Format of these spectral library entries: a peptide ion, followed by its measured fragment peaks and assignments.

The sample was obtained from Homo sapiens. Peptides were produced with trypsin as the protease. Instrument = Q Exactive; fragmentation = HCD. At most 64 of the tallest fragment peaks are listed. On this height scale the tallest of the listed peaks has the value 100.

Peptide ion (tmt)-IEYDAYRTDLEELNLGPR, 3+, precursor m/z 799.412
BEGIN PEAKS
moz = 750.388 h = 100 label = b4
moz = 230.170 h = 78 label = intact tag
moz = 823.929 h = 55 label = y14++
moz = 1040.575 h = 53 label = y9
moz = 821.425 h = 47 label = b5
moz = 136.076 h = 45 label = imm(Y)
moz = 678.836 h = 37 label = b9++
moz = 255.145 h = 34 label = y2-NH3
moz = 472.297 h = 32 label = b2
moz = 669.405 h = 31 label = y6
moz = 312.167 h = 30 label = y3-NH3
moz = 1120.058 h = 28
moz = 1256.651 h = 25 label = y11
moz = 343.254 h = 25 label = b1
moz = 864.419 h = 22 label = b12++
moz = 315.260 h = 22 label = a1
moz = 1155.603 h = 22 label = y10
moz = 473.329 h = 22
moz = 927.490 h = 19 label = y8
moz = 977.986 h = 17 label = b14++
moz = 329.194 h = 16 label = y3
moz = 175.119 h = 14 label = y1
moz = 635.361 h = 13 label = b3
moz = 850.424 h = 12
moz = 215.139 h = 12 label = LE-CO internal
moz = 984.486 h = 12 label = b6
moz = 303.145 h = 12
moz = 158.092 h = 11 label = y1-NH3
moz = 1119.555 h = 11
moz = 442.278 h = 11 label = y4
moz = 607.283 h = 11
moz = 272.172 h = 10 label = y2
moz = 243.134 h = 10 label = LE internal
moz = 539.294 h = 10 label = y5-NH3
moz = 215.114 h = 9
moz = 425.251 h = 9 label = y4-NH3
moz = 556.322 h = 9 label = y5
moz = 1027.499 h = 9 label = y17++
moz = 920.964 h = 8 label = b13++
moz = 188.160 h = 8
moz = 1111.048 h = 8
moz = 212.140 h = 8
moz = 376.276 h = 8
moz = 1395.726 h = 8 label = y12-NH3
moz = 228.134 h = 8 label = LN internal
moz = 962.977 h = 7 label = y16++
moz = 735.377 h = 7 label = b10++
moz = 248.181 h = 7
moz = 570.800 h = 7 label = b7++
moz = 279.098 h = 6 label = YD internal
moz = 1123.564 h = 6 label = b7-NH3
moz = 1205.577 h = 6
moz = 1084.042 h = 6
moz = 356.157 h = 6
moz = 444.303 h = 6 label = a2
moz = 207.113 h = 6
moz = 140.082 h = 6
moz = 793.424 h = 6
moz = 1001.514 h = 6
moz = 620.325 h = 5
moz = 1339.641 h = 5 label = b9-NH3
moz = 816.447 h = 5
moz = 1199.535 h = 5
moz = 372.177 h = 5 label = LEE internal
END PEAKS
Confidence in the match: very strong, 99%